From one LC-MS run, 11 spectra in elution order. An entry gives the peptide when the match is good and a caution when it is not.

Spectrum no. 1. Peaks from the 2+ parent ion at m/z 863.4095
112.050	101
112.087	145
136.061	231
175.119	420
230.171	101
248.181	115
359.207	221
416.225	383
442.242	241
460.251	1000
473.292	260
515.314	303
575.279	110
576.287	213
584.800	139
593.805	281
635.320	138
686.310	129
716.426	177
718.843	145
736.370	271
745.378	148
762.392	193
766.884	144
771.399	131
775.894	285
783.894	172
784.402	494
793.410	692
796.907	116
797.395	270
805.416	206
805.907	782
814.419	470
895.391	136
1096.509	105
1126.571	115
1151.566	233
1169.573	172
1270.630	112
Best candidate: [+229.1629]-ERPSS[+79.9663]REDTPSR
Confidence: long shot
Close rivals: [+229.1629]-ERPS[+79.9663]SREDTPSR - long shot; [+229.1629]-ERPSSREDTPS[+79.9663]R - long shot; [+229.1629]-ERPSSREDT[+79.9663]PSR - long shot
The site of the modification is ambiguous.
What each peak is (top candidate):
112.09,imm(R-NH3)
175.12,y1
230.17,cleaved tag
442.24,y4-H2O
460.25,y4
515.31,b2
575.28,y5
584.80,b8-H3PO4^2
635.32,b9-H3PO4^2
686.31,y6-H2O
814.42,precursor-H3PO4^2

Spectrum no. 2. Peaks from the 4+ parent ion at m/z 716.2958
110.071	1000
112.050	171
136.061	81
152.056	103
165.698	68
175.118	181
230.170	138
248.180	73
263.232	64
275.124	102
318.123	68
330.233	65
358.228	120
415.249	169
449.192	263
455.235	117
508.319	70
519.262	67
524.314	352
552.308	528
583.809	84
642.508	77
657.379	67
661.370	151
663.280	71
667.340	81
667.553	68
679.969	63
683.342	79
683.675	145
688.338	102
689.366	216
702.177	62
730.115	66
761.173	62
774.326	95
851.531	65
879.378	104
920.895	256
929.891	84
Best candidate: [+229.1629]-GAGHHHT[+79.9663]LDSC[+57.0215]RGGHT[+79.9663]EVDNC[+57.0215]R
Confidence: toss-up
Close rivals: [+229.1629]-GAGHHHT[+79.9663]LDS[+79.9663]C[+57.0215]RGGHTEVDNC[+57.0215]R - long shot; [+229.1629]-GAGHHHTLDS[+79.9663]C[+57.0215]RGGHT[+79.9663]EVDNC[+57.0215]R - long shot
The site of the modification is ambiguous.
What each peak is (top candidate):
110.07,imm(H)
175.12,y1
230.17,cleaved tag
275.12,int. HH
318.12,y2-NH3
330.23,a2
358.23,b2
415.25,b3
449.19,y3
455.24,b7-H3PO4^2
524.31,a4
552.31,b4
661.37,a5
663.28,y5
689.37,b5
879.38,y15-H3PO4^2

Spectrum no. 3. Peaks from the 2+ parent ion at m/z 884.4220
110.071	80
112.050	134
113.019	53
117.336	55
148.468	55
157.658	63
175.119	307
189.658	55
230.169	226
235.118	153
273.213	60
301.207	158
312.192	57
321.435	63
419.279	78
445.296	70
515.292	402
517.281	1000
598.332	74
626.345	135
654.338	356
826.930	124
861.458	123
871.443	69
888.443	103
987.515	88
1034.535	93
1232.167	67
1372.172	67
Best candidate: [+229.1629]-ATDHPHPST[+79.9663]PATAR
Confidence: very likely
Close rivals: [+229.1629]-ATDHPHPS[+79.9663]TPATAR - long shot
The site of the modification is ambiguous.
Modified residues: a TMT 6/10/11-plex tag on the N-terminus and phosphorylation on T9
Precursor mass error: -0.5 ppm
Residues the ladder does not order: T2-D3, P5-H6, P7-T9, P10-A13
What each peak is (top candidate):
110.07,imm(H)
175.12,y1
230.17,cleaved tag
235.12,int. HP
273.21,a1
301.21,b1
515.29,y5
517.28,b3
598.33,y6-H3PO4
626.35,a4
654.34,b4
888.44,b6

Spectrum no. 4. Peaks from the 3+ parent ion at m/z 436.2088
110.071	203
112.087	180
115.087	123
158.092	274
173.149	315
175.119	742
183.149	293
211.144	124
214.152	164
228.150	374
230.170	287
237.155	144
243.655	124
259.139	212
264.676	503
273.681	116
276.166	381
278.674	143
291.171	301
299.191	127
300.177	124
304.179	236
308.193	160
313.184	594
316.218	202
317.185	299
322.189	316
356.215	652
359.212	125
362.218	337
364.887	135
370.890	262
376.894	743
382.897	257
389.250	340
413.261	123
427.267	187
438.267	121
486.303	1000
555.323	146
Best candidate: [+229.1629]-S[+79.9663]RTS[+79.9663]PITR
Confidence: likely
Close rivals: [+229.1629]-SRT[+79.9663]S[+79.9663]PITR - long shot
The site of the modification is ambiguous.
What each peak is (top candidate):
112.09,imm(R-NH3)
158.09,y1-NH3
175.12,y1
228.15,b2-H3PO4^2
230.17,cleaved tag
243.66,y4^2
259.14,y2-NH3
276.17,y2
278.67,b3-H3PO4^2
389.25,y3
486.30,y4
555.32,y5-H3PO4

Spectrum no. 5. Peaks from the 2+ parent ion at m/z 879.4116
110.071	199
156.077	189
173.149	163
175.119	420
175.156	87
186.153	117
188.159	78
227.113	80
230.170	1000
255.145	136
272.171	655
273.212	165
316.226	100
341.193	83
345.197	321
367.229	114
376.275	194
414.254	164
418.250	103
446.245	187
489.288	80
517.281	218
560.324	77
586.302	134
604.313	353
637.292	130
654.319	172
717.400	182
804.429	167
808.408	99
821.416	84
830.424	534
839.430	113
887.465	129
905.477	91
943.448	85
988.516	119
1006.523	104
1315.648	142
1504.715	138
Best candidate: [+229.1629]-DTASLSTTPSES[+79.9663]PR
Confidence: near certain
Close rivals: none
Modified residues: a TMT 6/10/11-plex tag on the N-terminus and phosphorylation on S12
Precursor mass error: +0.2 ppm
Residues the ladder does not order: P9-S12
What each peak is:
175.12,y1
230.17,cleaved tag
255.15,y2-NH3
272.17,y2
341.19,y3-H3PO4
345.20,b1
418.25,a2
446.25,b2
489.29,a3
517.28,b3
586.30,b4-H2O
604.31,b4
654.32,y6-H3PO4
717.40,b5
804.43,b6
830.42,precursor-H3PO4^2
887.47,b7-H2O
905.48,b7
943.45,y9-H3PO4
988.52,b8-H2O
1006.52,b8
1315.65,y13-H3PO4

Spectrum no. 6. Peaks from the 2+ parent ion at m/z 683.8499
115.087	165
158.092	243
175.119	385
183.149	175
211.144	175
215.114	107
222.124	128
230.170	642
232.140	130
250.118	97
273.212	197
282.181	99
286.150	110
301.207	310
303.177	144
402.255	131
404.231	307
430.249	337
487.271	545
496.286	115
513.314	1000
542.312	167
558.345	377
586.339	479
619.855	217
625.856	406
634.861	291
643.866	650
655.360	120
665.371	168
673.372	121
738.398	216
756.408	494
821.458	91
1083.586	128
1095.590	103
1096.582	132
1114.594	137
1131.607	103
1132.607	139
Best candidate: [+229.1629]-AEGVST[+79.9663]PLAGR
Confidence: very likely
Close rivals: none
Modified residues: a TMT 6/10/11-plex tag on the N-terminus and phosphorylation on T6
Precursor mass error: -0.3 ppm
Residues the ladder does not order: P7-L8
What each peak is:
158.09,y1-NH3
175.12,y1
183.15,int. PL-CO
211.14,int. PL
215.11,y2-NH3
230.17,cleaved tag
232.14,y2
273.21,a1
282.18,int. PLA
286.15,y3-NH3
301.21,b1
303.18,y3
402.26,a2
430.25,b2
487.27,b3
496.29,y5-NH3
513.31,y5
558.35,a4
586.34,b4
634.86,precursor-H3PO4^2
655.36,b5-H2O
673.37,b5
756.41,b6-H3PO4

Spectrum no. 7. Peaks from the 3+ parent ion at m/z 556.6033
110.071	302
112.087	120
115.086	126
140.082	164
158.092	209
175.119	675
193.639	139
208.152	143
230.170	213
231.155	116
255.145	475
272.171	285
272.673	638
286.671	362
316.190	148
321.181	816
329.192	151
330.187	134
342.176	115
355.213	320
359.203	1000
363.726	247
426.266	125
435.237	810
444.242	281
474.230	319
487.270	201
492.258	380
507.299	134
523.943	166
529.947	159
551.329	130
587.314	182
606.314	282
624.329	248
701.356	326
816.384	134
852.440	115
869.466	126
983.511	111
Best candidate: [+229.1629]-RGES[+79.9663]LDNLDSPR
Confidence: near certain
Close rivals: none
Modified residues: a TMT 6/10/11-plex tag on the N-terminus and phosphorylation on S4
Precursor mass error: +0.1 ppm
Residues the ladder does not order: G2-E3, S4-L5
What each peak is:
112.09,imm(R-NH3)
158.09,y1-NH3
175.12,y1
193.64,b1^2
230.17,cleaved tag
255.15,y2-NH3
272.17,y2
286.67,b3^2
321.18,b4-H3PO4^2
342.18,y3-NH3
359.20,y3
426.27,b2-NH3
435.24,b6-H3PO4^2
474.23,y4
492.26,b7-H3PO4^2
523.94,precursor-H3PO4^3
587.31,y5
606.31,b9-H3PO4^2
701.36,y6
816.38,y7
869.47,b6-H3PO4
983.51,b7-H3PO4

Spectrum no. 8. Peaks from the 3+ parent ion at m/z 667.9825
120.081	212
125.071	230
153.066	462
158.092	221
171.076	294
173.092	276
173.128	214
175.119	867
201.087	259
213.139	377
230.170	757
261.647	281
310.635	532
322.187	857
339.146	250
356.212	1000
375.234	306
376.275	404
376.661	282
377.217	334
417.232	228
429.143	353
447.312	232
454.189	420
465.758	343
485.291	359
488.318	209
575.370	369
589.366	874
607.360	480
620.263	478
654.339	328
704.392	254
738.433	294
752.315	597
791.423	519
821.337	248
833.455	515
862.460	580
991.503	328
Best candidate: [+229.1629]-GS[+79.9663]PSGGSTAEASDTLSIR
Confidence: near certain
Close rivals: none
Modified residues: a TMT 6/10/11-plex tag on the N-terminus and phosphorylation on S2
Precursor mass error: +0.1 ppm
Residues the ladder does not order: G1-S2, P3-G6, S7-A9, S16-I17
What each peak is:
158.09,y1-NH3
173.09,int. TA
175.12,y1
201.09,int. AE
230.17,cleaved tag
356.21,b2-H3PO4
375.23,y3
454.19,b2
488.32,y4
589.37,y5
620.26,b4-H2O
654.34,b6-H3PO4
704.39,y6
752.32,b6
791.42,y7
821.34,b7-H2O
862.46,y8
991.50,y9

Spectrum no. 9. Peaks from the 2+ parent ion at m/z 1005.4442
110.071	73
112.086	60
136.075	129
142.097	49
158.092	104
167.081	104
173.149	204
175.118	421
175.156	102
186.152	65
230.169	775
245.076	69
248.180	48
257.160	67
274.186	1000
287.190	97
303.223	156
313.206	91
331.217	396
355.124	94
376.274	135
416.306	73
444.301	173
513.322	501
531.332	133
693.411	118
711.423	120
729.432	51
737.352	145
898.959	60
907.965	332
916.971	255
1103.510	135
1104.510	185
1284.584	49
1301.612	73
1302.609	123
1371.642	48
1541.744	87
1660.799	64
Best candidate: [+229.1629]-TLSPT[+79.9663]PS[+79.9663]AEGYQDVR
Confidence: very likely
Close rivals: [+229.1629]-TLS[+79.9663]PTPS[+79.9663]AEGYQDVR - long shot
The site of the modification is ambiguous.
Modified residues: a TMT 6/10/11-plex tag on the N-terminus, phosphorylation on T5 and phosphorylation on S7
Precursor mass error: -0.4 ppm
Residues the ladder does not order: P4-E9, G10-D13
What each peak is (top candidate):
112.09,imm(R-NH3)
136.08,imm(Y)
158.09,y1-NH3
175.12,y1
230.17,cleaved tag
257.16,y2-NH3
274.19,y2
303.22,a1
331.22,b1
416.31,a2
444.30,b2
513.32,b3-H2O
531.33,b3
711.42,b5-H3PO4
737.35,y6
1103.51,y10-H3PO4
1104.51,y10-H3PO4 M+1

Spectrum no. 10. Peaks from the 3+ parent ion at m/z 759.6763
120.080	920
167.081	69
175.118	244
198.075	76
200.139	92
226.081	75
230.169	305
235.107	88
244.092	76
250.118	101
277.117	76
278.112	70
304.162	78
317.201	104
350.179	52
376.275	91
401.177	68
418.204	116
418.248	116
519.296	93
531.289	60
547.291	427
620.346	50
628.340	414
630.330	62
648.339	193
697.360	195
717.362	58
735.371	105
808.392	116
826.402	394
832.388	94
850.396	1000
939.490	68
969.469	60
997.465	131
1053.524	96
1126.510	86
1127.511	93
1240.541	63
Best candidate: [+229.1629]-STETSDFENIES[+79.9663]PLNER
Confidence: near certain
Close rivals: none
Modified residues: a TMT 6/10/11-plex tag on the N-terminus and phosphorylation on S12
Precursor mass error: +1.0 ppm
Residues the ladder does not order: I10-S12
What each peak is:
120.08,imm(F)
175.12,y1
226.08,int. EN-H2O
230.17,cleaved tag
244.09,int. EN
277.12,int. FE
304.16,y2
317.20,b1
401.18,y3-NH3
418.20,y3
418.25,b2
519.30,a3
531.29,y4
547.29,b3
620.35,a4
628.34,y5
630.33,b4-H2O
648.34,b4
697.36,y6-H3PO4
717.36,b5-H2O
735.37,b5
826.40,y7-H3PO4
832.39,b6-H2O
850.40,b6
939.49,y8-H3PO4
969.47,a7
997.47,b7
1053.52,y9-H3PO4
1126.51,b8
1127.51,b8 M+1
1240.54,b9

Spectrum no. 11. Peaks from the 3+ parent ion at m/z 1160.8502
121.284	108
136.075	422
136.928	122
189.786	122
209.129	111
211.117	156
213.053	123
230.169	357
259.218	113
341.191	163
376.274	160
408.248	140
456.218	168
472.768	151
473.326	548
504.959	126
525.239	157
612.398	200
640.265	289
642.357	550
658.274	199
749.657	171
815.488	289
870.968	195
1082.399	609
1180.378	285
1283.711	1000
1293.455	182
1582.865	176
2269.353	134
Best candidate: [+42.0106]-AARDS[+79.9663]DS[+79.9663]EEDLVSYGTGLEPLEEGERPK[+229.1629]
Confidence: likely
Close rivals: [+42.0106]-AARDSDS[+79.9663]EEDLVS[+79.9663]YGTGLEPLEEGERPK[+229.1629] - long shot
The site of the modification is ambiguous.
What each peak is (top candidate):
136.08,imm(Y)
230.17,cleaved tag
341.19,b3
376.27,y1
408.25,y5^2
456.22,b4
472.77,y6^2
473.33,y2
525.24,b5-H3PO4
612.40,y3-NH3
640.27,b6-H3PO4
642.36,y9^2
815.49,y5
870.97,y14^2
1180.38,b10-H3PO4
1283.71,y9
1293.46,b11-H3PO4
1582.87,y12

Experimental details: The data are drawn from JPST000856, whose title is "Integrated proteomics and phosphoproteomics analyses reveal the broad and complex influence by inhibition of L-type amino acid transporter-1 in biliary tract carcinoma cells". organism=Homo sapiens. The sample: strain: HuCCT1; material: biliary tract cancer cells; extract: IMAC phosphopeptide enrichment. Digestion of the proteins employed trypsin. Measured on Q Exactive.